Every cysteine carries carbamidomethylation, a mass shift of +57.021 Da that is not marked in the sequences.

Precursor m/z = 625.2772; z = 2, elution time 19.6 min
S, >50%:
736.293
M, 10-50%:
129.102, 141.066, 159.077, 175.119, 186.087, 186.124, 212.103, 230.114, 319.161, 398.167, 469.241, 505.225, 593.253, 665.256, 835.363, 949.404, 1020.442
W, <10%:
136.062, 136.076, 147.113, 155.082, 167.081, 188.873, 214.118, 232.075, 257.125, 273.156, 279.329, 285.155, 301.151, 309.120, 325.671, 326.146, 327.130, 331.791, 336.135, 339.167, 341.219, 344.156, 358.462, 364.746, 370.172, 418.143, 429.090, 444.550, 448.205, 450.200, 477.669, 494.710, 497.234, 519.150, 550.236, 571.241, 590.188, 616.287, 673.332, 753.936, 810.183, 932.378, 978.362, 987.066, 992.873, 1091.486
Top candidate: ASAANVACGEGDK
Chance of being right: 99%
Other contenders: none close
Molecular formula: C48H80N16O21S
Theoretical neutral mass: 1248.5405 Da
Backbone bonds with an ion: 10 of 12
Source protein: Complement component C1q receptor (CD93, Q9NPY3)
Species: Homo sapiens
Ion assignments: [(129.10, "y1-H2O+"), (141.07, "b2-H2O+"), (147.11, "y1+"), (159.08, "b2+"), (186.09, "internal AN"), (186.12, "internal NV-CO"), (212.10, "b3-H2O+"), (214.12, "internal NV"), (230.11, "b3+"), (232.08, "internal AC"), (257.13, "internal AAN"), (273.16, "a4+"), (285.16, "internal ANV"), (301.15, "b4+"), (319.16, "y3+"), (344.16, "internal SAAN"), (398.17, "b5-NH3+"), (418.14, "internal ACGE"), (448.21, "y4+"), (497.23, "b6-NH3+"), (505.23, "y5+"), (665.26, "y6+"), (736.29, "y7+"), (835.36, "y8+"), (932.38, "y9-NH3+"), (949.40, "y9+"), (1020.44, "y10+"), (1091.49, "y11+")]

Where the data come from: Source organism: Homo sapiens. Experimental condition: clinical group: histologically normal; time: adult; material: heart; extract: basic reversed-phase peptide fractionation; method: basic reversed-phase fractionation, LTQ Orbitrap Elite; fraction: 16. Fragmentation method: HCD.